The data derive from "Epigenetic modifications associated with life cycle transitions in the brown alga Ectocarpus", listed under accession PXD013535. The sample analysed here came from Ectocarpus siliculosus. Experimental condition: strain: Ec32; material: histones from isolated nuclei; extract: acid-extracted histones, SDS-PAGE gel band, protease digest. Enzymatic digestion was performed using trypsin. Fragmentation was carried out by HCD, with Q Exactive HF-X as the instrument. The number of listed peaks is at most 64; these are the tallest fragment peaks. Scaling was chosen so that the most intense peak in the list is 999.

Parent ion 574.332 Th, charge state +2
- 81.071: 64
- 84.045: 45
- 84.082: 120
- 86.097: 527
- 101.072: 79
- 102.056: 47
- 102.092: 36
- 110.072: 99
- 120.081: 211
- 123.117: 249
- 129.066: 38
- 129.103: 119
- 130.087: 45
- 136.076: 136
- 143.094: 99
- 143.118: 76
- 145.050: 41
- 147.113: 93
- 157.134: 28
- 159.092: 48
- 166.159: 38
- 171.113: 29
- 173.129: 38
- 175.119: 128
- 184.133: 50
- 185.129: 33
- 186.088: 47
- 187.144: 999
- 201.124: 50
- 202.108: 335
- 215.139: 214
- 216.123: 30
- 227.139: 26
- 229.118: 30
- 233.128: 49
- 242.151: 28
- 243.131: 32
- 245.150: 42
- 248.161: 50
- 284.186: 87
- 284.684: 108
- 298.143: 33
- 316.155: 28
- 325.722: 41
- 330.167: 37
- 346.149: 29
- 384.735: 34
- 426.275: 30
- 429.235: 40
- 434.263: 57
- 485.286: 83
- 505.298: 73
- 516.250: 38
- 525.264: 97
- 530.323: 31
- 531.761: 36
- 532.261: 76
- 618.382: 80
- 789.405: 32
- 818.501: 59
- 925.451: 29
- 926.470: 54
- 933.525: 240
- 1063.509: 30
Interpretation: TIDSLIASVTK (confident)
Modified residues: none | Intensity explained: 49% | Backbone bonds with an ion: 7 of 10 | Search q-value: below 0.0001 | Protein match: PsbP C-terminal domain-containing protein (Esi_0233_0001, D7FSF3) | Residues: 218-228
Matched peaks: 187.144: a2, 86.097: immonium L/I, 933.525: y9, 215.139: b2, 84.082: immonium K-NH3, 129.103: y1-H2O, 147.113: y1, 618.382: y6, 505.298: y5, 818.501: y8, 434.263: y4, 201.124: int SL, 248.161: y2, 130.087: y1-NH3, 429.235: int IDSL, 173.129: int SL-CO, 330.167: b3, 185.129: int IA, 229.118: int ID, 157.134: int IA-CO